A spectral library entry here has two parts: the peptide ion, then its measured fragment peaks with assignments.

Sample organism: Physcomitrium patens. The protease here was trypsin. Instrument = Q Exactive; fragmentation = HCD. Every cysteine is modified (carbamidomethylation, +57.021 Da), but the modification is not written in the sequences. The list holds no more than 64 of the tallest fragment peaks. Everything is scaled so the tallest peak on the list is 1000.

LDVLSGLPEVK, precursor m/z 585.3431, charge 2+
(101.071, 200)
(112.677, 126)
(115.428, 130)
(120.081, 131)
(123.103, 121)
(132.101, 147)
(183.113, 261)
(185.164, 449) <internal VL-CO>
(199.179, 179)
(201.123, 354) <a2>
(208.469, 130)
(213.159, 288) <internal VL>
(215.656, 146)
(227.102, 170) <internal PE>
(227.175, 187)
(229.118, 1000) <b2>
(242.150, 186)
(246.181, 241) <y2>
(265.132, 232)
(326.168, 255)
(328.185, 508) <b3>
(341.218, 381)
(356.217, 392)
(394.996, 157)
(462.279, 143) <y9-H2O++>
(472.279, 901) <y4>
(533.232, 142)
(642.383, 197) <y6>
(729.417, 985) <y7>
(842.493, 550) <y8>
(941.571, 293) <y9>
(988.626, 182)
Confidence: near certain, 99%